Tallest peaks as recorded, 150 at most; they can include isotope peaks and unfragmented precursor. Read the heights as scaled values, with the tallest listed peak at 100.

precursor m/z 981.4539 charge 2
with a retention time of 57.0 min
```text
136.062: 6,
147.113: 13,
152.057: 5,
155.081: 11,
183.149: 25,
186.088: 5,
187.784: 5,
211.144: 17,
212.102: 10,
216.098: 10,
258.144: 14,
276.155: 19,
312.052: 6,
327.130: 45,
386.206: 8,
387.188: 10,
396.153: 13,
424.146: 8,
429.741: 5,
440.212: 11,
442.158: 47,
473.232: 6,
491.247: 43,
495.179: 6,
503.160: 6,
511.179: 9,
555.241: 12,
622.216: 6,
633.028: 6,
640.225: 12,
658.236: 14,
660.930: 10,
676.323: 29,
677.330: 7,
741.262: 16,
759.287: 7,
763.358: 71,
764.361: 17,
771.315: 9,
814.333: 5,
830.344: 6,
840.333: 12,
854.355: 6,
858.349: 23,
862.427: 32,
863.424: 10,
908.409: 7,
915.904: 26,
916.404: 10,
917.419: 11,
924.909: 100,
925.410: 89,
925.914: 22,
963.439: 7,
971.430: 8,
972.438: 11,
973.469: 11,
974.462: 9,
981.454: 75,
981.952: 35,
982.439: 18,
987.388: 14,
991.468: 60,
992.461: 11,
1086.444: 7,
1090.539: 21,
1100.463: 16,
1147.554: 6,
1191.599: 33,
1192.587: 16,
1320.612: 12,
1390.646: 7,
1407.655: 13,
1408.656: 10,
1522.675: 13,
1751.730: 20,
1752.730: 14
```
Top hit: IPGGDDSETVEVSGQSQEK, near certain
Modified residues: none | Precursor mass error: +3.6 ppm | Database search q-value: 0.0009 | Source protein: DUF1080 domain-containing protein (pqn-52, G4SL51) | Taxon: Caenorhabditis elegans | Measured neutral mass: 1960.893 Da
Fragment matches: 924.91 y18^2, 925.41 y18^2 13C, 981.45 precursor^2, 763.36 y7, 991.47 y9, 442.16 int(PGGDD), 327.13 int(PGGD), 491.25 y4, 981.95 precursor^2 13C, 1191.60 y11, 862.43 y8, 676.32 y6, 915.90 y18-18^2, 183.15 a2, 925.91 y18^2 13C2, 1090.54 y10, 276.16 y2, 764.36 y7 13C, 211.14 b2, 1100.46 b11, 258.14 y2-18, 1407.66 y13, 1522.68 y14, 147.11 y1, 1320.61 y12, 555.24 b6, 972.44 precursor-18^2, 155.08 int(PG), 973.47 y9-18, 440.21 b5, 212.10 int(PGG), 916.40 y18-18^2 13C, 863.42 y8 13C, 1408.66 y13 13C, 387.19 y3-17, 216.10 int(QS), 771.32 b8, 971.43 b10, 386.21 y3-18, 677.33 y6 13C, 1390.65 y13-17, 473.23 y4-18, 854.36 b9-18, 186.09 int(GQ)

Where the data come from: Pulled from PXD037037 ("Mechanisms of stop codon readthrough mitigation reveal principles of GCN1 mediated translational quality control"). Organisms in this study: Caenorhabditis elegans and Homo sapiens. Peptides were generated by digestion with trypsin. Setup: Q Exactive HF, HCD.